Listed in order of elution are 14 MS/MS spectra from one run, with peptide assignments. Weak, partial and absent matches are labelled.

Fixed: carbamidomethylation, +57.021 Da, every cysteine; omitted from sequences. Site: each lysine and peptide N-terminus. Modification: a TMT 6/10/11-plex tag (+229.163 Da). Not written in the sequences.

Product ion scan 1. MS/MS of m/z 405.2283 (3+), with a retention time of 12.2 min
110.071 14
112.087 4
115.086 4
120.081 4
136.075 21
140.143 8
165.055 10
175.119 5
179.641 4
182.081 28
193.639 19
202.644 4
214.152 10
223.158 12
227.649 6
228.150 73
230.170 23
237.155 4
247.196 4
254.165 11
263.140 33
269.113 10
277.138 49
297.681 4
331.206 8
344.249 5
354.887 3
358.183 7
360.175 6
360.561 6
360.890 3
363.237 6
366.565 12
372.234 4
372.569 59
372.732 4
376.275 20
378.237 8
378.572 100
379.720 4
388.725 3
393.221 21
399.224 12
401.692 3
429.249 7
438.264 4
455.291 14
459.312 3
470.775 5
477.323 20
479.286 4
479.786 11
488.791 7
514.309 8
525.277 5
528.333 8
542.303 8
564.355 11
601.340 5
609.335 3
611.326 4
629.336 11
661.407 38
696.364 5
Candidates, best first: no confident match
Neutral mass: 1212.663 Da

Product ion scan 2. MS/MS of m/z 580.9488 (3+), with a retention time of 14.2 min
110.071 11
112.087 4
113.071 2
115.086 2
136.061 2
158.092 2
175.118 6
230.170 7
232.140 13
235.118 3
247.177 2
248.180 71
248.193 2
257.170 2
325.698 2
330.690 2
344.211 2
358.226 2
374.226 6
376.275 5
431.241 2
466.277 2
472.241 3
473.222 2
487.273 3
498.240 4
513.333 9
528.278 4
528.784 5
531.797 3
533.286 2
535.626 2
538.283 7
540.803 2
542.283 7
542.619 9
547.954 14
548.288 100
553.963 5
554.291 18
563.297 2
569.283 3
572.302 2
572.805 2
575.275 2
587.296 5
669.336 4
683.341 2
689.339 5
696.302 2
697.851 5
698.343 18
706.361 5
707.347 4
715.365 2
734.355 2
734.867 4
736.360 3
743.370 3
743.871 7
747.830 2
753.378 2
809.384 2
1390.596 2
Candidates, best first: none found
Neutral mass: 1739.825 Da

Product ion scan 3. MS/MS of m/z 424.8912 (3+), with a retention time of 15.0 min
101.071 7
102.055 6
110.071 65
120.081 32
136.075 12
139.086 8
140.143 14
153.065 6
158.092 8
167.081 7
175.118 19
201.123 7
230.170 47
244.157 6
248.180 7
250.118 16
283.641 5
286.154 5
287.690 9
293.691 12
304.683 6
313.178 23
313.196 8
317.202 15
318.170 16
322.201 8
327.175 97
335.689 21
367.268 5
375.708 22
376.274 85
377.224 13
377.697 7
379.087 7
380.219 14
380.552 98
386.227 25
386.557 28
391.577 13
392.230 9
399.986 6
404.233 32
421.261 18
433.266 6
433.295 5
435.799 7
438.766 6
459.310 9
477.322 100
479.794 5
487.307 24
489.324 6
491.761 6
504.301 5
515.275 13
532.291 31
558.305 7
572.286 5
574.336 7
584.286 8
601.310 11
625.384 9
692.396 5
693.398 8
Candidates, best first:
#1 SSQS[+79.9663]PTK [good, 85%]
Mods: phosphorylation on S4 | Calculated mass: 1271.6528 Da | Backbone bonds with an ion: 6 of 6 | Source protein: DISP complex protein LRCH3 isoform X1 (lrch3, A0A8M2BKV2) | Organism: Danio rerio | Neutral mass: 1271.652 Da | Stretches of unproven order: none
Peak assignments: immonium Q (101.07); cleaved tag (230.17); y3^2 (287.69); b1 (317.20); y4-H3PO4^2 (322.20); y1 (376.27); b2-H2O (386.23); precursor-H3PO4^3 (392.23); b2 (404.23); y2-H2O (459.31); y2 (477.32); a3 (504.30); b3 (532.29); b4-H3PO4 (601.31)

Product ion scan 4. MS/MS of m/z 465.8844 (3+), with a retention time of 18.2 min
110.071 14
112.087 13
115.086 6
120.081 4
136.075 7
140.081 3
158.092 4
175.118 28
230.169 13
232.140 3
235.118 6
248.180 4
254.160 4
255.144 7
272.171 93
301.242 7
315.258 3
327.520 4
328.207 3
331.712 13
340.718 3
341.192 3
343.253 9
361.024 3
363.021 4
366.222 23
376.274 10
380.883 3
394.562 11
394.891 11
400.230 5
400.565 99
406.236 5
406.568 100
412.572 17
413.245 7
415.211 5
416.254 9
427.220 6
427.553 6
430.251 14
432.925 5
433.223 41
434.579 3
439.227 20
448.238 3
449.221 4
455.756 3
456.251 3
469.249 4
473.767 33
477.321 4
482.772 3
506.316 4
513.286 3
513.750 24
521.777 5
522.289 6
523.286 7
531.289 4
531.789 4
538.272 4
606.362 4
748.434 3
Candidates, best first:
#1 IYRS[+79.9663]QS[+79.9663]PR [firm, 98%]
Mods: phosphorylation on S4 and phosphorylation on S6 | Calculated mass: 1394.6312 Da | Backbone bonds with an ion: 6 of 7 | Source protein: G patch domain-containing 8 (gpatch8, I3IS56) | Organism: Danio rerio | Neutral mass: 1394.631 Da | Stretches of unproven order: Q5-S6
Peak assignments: immonium R-NH3 (112.09); immonium Y (136.08); y1-NH3 (158.09); y1 (175.12); cleaved tag (230.17); y2-H2O (254.16); y2-NH3 (255.14); y2 (272.17); a1 (315.26); b3^2 (331.71); y3-H3PO4 (341.19); b1 (343.25); b4-H3PO4^2 (366.22); b4^2 (415.21); b5-H3PO4^2 (430.25); precursor-H3PO4^3 (433.22); y4-H3PO4 (469.25); b2 (506.32); b6-H3PO4^2 (513.75)

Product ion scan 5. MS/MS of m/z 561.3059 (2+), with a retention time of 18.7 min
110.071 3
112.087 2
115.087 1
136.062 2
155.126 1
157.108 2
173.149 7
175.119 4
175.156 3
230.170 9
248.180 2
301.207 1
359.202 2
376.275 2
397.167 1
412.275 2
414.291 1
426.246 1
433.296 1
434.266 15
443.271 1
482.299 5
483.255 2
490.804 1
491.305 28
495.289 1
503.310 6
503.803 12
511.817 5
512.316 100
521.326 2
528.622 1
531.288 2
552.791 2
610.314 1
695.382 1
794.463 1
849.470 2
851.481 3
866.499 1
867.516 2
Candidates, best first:
#1 S[+79.9663]LPRPSR [tentative, 45%]
Neutral mass: 1120.597 Da
Peak assignments: immonium R-NH3 (112.09); y1-H2O (157.11); y1 (175.12); cleaved tag (230.17); y3 (359.20); b1 (397.17); b2-H3PO4 (412.28); precursor-H3PO4^2 (512.32); precursor-NH3^2 (552.79)

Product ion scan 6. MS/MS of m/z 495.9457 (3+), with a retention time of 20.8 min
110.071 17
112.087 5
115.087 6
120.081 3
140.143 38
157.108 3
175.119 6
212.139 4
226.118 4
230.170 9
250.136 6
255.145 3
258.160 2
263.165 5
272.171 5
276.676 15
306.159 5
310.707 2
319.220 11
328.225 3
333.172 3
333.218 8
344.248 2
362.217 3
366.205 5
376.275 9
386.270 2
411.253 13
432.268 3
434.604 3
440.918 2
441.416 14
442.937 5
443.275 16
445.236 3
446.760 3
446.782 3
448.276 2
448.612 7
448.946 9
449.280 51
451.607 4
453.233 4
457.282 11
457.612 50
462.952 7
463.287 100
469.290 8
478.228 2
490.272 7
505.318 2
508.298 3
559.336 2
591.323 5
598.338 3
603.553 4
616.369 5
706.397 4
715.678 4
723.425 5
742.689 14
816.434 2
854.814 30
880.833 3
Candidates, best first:
#1 RPS[+79.9663]IPTPRPR [good, 85%]
Mods: phosphorylation on S3 | Calculated mass: 1484.8180 Da | Backbone bonds with an ion: 5 of 9 | Source protein: B-cell linker protein isoform X1 (blnk, A0AC58H0T3) | Organism: Danio rerio | Neutral mass: 1484.815 Da | Stretches of unproven order: P2-I4, P5-T6, P7-R8
Peak assignments: immonium R-NH3 (112.09); y1-H2O (157.11); y1 (175.12); cleaved tag (230.17); y2-NH3 (255.15); y4^2 (263.17); y2 (272.17); b3-H3PO4^2 (276.68); b4-H3PO4^2 (333.22); y6^2 (362.22); b1 (386.27); b6-H3PO4^2 (432.27); precursor-H3PO4^3 (463.29); precursor-NH3^3 (490.27); y4-NH3 (508.30); y6-NH3 (706.40); y6 (723.43)

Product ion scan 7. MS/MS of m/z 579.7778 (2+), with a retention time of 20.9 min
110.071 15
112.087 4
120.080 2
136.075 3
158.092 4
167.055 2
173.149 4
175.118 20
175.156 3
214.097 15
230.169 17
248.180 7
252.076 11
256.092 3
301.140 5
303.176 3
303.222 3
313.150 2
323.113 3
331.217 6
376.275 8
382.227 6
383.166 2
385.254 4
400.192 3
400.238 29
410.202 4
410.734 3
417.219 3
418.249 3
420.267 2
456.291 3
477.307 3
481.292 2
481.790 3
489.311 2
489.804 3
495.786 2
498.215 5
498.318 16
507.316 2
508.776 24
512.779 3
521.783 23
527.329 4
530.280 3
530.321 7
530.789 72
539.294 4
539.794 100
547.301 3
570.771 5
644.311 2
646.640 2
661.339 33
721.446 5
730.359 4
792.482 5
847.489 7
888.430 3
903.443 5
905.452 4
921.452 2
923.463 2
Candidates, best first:
#1 TS[+79.9663]PFNQR [fair, 70%]
Neutral mass: 1157.541 Da
Peak assignments: immonium R-NH3 (112.09); immonium F (120.08); y1-NH3 (158.09); y1 (175.12); cleaved tag (230.17); y2 (303.18); a1 (303.22); b1 (331.22); y3-NH3 (400.19); b2-H3PO4 (400.24); y3 (417.22); b2 (498.22); precursor-H3PO4^2 (530.79); precursor-H2O^2 (570.77); y5-NH3 (644.31); y5 (661.34); y6-H3PO4 (730.36)

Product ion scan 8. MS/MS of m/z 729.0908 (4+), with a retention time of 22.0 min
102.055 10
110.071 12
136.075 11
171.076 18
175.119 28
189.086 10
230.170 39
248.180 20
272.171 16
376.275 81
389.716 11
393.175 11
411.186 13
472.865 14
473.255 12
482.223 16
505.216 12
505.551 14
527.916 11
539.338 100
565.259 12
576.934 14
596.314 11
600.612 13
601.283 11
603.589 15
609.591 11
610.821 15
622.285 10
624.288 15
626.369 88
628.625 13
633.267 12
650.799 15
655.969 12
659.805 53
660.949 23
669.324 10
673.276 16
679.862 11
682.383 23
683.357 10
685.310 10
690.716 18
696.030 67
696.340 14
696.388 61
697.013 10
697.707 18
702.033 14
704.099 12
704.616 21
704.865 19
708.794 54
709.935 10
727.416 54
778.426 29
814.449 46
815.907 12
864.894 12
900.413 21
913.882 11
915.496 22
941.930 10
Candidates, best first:
#1 S[+79.9663]SSVRS[+79.9663]THNAPPSEATTSTSYK [speculative, 20%]
#2 SS[+79.9663]SVRS[+79.9663]THNAPPSEATTSTSYK [speculative, 15%]
#3 SSS[+79.9663]VRS[+79.9663]THNAPPSEATTSTSYK [speculative, 15%]
#4 S[+79.9663]SSVRST[+79.9663]HNAPPSEATTSTSYK [speculative, 10%]
Neutral mass: 2912.334 Da
Peak assignments (best match): immonium E (102.06); immonium H (110.07); immonium Y (136.08); internal TS-H2O (171.08); internal TS (189.09); cleaved tag (230.17); y1 (376.28); internal PPSE (411.19); b10^3 (472.87); b3-H3PO4 (473.26); internal PPSEA (482.22); b11^3 (505.22); b11^3 M+1 (505.55); y2 (539.34); b14^3 (609.59); b9-H3PO4^2 (624.29); y3 (626.37); b15^3 (633.27); b10-H3PO4^2 (659.81); b9^2 (673.28); b10^2 (708.79); y4 (727.42); y5 (814.45); b14-H3PO4^2 (864.89); b15-H3PO4^2 (900.41); b14^2 (913.88); y6 (915.50)

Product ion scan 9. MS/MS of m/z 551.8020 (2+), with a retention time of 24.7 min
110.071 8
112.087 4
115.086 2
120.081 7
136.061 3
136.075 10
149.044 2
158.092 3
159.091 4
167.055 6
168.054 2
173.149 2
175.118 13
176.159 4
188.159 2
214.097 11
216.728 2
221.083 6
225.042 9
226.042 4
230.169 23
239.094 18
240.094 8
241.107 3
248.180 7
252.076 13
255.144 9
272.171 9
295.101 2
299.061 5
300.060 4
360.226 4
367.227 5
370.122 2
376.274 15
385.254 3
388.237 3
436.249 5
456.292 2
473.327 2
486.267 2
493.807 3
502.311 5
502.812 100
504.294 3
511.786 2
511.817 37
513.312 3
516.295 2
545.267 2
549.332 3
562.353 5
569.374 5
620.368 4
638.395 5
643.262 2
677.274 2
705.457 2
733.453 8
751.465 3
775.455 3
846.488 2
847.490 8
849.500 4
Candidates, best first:
#1 HS[+79.9663]LALPR [firm, 98%]
Mods: phosphorylation on S2 | Calculated mass: 1101.5899 Da | Backbone bonds with an ion: 6 of 6 | Neutral mass: 1101.589 Da | Stretches of unproven order: none
Peak assignments: immonium H (110.07); immonium R-NH3 (112.09); y1-NH3 (158.09); y1 (175.12); cleaved tag (230.17); y2-NH3 (255.14); y2 (272.17); b1 (367.23); y3 (385.25); b2-H3PO4 (436.25); y4 (456.29); precursor-H3PO4^2 (502.81); b3-H3PO4 (549.33); y5 (569.37); b4-H3PO4 (620.37); y6-H3PO4 (638.40); b5-H3PO4 (733.45)

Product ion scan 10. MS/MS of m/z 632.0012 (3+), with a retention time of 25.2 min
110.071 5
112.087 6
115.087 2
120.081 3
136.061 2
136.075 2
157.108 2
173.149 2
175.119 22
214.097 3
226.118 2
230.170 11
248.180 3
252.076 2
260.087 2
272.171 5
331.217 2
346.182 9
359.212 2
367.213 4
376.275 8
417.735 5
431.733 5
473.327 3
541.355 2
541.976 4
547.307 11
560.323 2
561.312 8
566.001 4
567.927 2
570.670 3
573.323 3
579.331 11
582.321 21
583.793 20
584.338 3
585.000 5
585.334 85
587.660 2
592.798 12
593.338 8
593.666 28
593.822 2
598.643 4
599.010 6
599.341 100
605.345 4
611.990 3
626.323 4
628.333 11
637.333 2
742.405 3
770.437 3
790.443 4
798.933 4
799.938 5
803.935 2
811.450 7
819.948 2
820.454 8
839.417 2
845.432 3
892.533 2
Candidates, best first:
#1 EAFREPVQS[+79.9663]PLRR [good, 85%]
Mods: phosphorylation on S9 | Calculated mass: 1892.9825 Da | Backbone bonds with an ion: 7 of 12 | Source protein: Mitochondrial fission factor (prrg3, A0AB32TEC9) | Organism: Danio rerio | Neutral mass: 1892.982 Da | Stretches of unproven order: A2-R4, P6-Q8, P10-L11
Peak assignments: immonium R-NH3 (112.09); immonium F (120.08); y1-H2O (157.11); y1 (175.12); cleaved tag (230.17); y2 (331.22); b1 (359.21); b4^2 (367.21); b5^2 (431.73); y4 (541.36); b8^2 (593.82); precursor-H3PO4^3 (599.34); precursor-NH3^3 (626.32); b9-H3PO4^2 (628.33); b12-H3PO4^2 (811.45); b5-NH3 (845.43)

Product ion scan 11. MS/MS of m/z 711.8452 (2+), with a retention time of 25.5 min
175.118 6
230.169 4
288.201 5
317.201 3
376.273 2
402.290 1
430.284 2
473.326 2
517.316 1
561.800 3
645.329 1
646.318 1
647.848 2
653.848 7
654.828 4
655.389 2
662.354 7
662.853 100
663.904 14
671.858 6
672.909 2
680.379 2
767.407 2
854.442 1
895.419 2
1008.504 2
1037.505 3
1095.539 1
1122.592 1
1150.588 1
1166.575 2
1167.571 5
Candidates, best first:
#1 RT[+79.9663]ISSS[+79.9663]ARR [speculative, 15%]
#2 RTIS[+79.9663]SS[+79.9663]ARR [speculative, 5%]
Neutral mass: 1421.676 Da
Peak assignments (best match): y1 (175.12); cleaved tag (230.17); b3-H2O (662.35); precursor-H3PO4^2 (662.85); b3 (680.38); b4 (767.41); b5 (854.44); b8-H3PO4 (1150.59)

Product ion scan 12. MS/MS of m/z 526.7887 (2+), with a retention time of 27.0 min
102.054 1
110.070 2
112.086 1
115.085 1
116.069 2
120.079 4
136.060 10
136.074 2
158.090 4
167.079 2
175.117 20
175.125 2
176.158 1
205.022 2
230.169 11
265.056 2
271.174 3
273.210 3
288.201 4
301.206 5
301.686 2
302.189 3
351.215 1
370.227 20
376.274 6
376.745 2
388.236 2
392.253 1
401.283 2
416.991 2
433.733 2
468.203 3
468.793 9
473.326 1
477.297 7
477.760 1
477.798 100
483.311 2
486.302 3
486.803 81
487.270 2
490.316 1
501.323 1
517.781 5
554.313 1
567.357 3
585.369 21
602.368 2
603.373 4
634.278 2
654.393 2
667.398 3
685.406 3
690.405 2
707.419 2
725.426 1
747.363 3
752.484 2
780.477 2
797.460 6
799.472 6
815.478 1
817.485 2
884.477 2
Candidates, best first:
#1 AS[+79.9663]PSLIR [fair, 80%]
Neutral mass: 1051.563 Da
Peak assignments: immonium R-NH3 (112.09); y1-NH3 (158.09); y1 (175.12); cleaved tag (230.17); internal S[+79.9663]P (265.06); y2-NH3 (271.17); a1 (273.21); y2 (288.20); b1 (301.21); b2-H3PO4 (370.23); y3 (401.28); b2 (468.20); precursor-H3PO4^2 (477.80); precursor-H2O^2 (517.78); b4-H3PO4 (554.31); y5-H2O (567.36); y5 (585.37); b4-H2O (634.28); y6-H3PO4 (654.39); b5-H3PO4 (667.40); b5-H2O (747.36); b6-H3PO4 (780.48)

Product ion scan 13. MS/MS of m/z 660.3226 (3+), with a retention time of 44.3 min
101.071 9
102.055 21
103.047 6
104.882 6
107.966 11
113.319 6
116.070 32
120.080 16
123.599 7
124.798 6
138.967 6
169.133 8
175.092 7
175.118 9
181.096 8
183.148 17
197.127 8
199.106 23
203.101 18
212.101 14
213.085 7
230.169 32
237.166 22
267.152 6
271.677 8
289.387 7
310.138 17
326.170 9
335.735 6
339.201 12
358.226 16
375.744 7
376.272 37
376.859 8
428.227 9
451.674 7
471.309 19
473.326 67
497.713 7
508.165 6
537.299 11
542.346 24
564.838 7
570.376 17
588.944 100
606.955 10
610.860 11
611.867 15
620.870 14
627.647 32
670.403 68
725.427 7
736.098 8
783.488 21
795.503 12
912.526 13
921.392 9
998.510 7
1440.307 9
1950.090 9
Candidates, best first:
#1 QLAQLETEDS[+79.9663]PLQTP [tentative, 40%]
#2 QLAQLETEDSPLQT[+79.9663]P [tentative, 40%]
#3 QLAQLET[+79.9663]EDSPLQTP [speculative, 5%]
Source protein: Myotubularin-related protein 9 isoform X1 (mtmr9, A0AC58I423) | Organism: Danio rerio | Neutral mass: 1977.946 Da
Peak assignments (best match): immonium Q (101.07); immonium E (102.06); y1 (116.07); y2-H2O (199.11); cleaved tag (230.17); internal PLQ (339.20); b1 (358.23); b2 (471.31); y5-H2O (537.30); b3 (542.35); b4 (670.40); b5 (783.49); b6 (912.53)

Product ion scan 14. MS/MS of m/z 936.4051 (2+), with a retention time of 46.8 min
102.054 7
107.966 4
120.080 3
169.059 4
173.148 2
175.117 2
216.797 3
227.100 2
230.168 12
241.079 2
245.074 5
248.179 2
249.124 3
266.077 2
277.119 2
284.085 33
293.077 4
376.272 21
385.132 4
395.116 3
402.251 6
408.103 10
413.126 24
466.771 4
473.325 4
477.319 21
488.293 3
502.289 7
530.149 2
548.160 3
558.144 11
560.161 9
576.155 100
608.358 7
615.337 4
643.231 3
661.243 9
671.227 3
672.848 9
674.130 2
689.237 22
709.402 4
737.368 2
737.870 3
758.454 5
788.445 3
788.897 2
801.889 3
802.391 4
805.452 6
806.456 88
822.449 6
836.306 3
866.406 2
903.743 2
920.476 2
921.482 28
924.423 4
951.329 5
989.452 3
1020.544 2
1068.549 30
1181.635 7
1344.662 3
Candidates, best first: no reliable match
Neutral mass: 1870.796 Da

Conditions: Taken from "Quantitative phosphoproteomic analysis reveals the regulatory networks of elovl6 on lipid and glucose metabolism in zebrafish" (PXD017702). The analysed material came from Danio rerio. Liver lysis in 8 M urea, trypsin digestion, TMT labelling and pooling, high-pH reverse-phase fractionation into 6 fractions, IMAC phosphopeptide enrichment; nanoLC (EASY-nLC 1000) Q Exactive Plus DDA, HCD. The sample: material: liver; extract: IMAC phosphopeptide enrichment; tmt mix: wild type and elovl6 knockout livers. Protein digestion was performed with trypsin. Instrument: Q Exactive Plus, HCD.